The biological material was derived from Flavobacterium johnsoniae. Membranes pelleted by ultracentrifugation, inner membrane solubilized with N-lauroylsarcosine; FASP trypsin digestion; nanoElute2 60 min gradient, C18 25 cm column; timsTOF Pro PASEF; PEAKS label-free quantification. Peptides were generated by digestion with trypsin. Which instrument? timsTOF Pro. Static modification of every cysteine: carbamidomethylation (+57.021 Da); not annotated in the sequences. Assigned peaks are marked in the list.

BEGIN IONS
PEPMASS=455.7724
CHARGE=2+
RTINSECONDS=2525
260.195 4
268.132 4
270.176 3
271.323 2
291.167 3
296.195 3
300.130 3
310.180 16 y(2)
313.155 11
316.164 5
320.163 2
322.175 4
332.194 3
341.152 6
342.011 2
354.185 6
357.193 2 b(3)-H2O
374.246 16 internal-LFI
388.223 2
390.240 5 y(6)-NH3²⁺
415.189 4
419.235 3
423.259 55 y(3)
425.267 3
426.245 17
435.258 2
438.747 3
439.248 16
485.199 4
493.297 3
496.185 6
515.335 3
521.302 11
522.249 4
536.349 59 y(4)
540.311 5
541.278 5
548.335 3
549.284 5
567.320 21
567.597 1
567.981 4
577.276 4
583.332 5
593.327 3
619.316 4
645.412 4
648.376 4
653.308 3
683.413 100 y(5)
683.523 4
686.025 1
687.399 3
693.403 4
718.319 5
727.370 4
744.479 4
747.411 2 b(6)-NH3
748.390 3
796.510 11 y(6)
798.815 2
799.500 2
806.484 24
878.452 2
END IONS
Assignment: NLFILYK
Estimated confidence: very strong
Mods: none
Formula: C46H71N9O10
Theoretical neutral mass: 909.5324 Da
Precursor mass error: -2.4 ppm
Share of listed intensity explained: 50%
Bond coverage: 5 of 6
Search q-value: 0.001